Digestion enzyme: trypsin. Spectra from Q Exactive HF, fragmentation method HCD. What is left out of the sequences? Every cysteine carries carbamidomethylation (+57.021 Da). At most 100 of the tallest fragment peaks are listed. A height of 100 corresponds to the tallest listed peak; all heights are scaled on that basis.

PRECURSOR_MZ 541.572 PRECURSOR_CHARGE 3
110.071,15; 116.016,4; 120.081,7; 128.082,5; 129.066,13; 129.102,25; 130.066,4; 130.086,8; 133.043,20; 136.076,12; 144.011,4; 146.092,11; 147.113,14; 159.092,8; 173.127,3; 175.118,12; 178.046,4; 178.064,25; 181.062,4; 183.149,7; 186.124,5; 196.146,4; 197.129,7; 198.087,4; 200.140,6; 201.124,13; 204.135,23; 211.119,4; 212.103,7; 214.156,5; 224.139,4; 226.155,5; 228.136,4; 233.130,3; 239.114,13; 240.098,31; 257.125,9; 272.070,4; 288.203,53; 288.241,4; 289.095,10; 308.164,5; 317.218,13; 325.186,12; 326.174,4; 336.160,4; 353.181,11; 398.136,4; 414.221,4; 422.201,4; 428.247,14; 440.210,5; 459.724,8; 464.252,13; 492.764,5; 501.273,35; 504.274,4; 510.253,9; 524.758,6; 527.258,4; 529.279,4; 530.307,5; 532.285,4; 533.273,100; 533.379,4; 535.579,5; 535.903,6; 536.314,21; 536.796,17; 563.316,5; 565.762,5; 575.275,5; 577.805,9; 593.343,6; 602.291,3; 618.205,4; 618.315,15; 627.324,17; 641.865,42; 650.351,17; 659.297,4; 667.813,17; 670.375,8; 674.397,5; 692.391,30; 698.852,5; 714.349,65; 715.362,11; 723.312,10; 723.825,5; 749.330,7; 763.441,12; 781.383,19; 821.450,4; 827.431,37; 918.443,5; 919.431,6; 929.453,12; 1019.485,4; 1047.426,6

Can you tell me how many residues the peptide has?
The peptide has 12 residues.

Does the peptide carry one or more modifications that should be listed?
None.

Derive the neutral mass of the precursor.
1621.694 Da. Working: subtract the proton mass 1.00728 from the m/z, then multiply by 3.

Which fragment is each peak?
y1 +R: 175.118
y2 +I: 288.203
y4 +TD: 504.274
y5 +N: 618.315
y6 +Y: 781.383
y7 +H: 918.443
y7++: 459.724
y8 +T: 1019.485
y8++: 510.253
y10++ +WE: 667.813
b2 +CQ: 289.095
y9-H2O++: 565.762
y10-NH3++: 659.297
y11-NH3++: 723.312
b2-NH3: 272.070
a1: 133.043
prec-H2O+++: 535.579
prec-NH3+++: 535.903
H immonium: 110.071
Y immonium: 136.076
W immonium: 159.092

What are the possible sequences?
CQWETHYNTDIR
ID confidence: secure, 99%
Probable second peptide in the scan: QQISYM[+15.9949]IGK, charge 2, m/z 542.28; its peaks: y1 147.113, y2 204.135, b2 257.125, y3 317.218, y4 464.252, y6 714.349, y7 827.431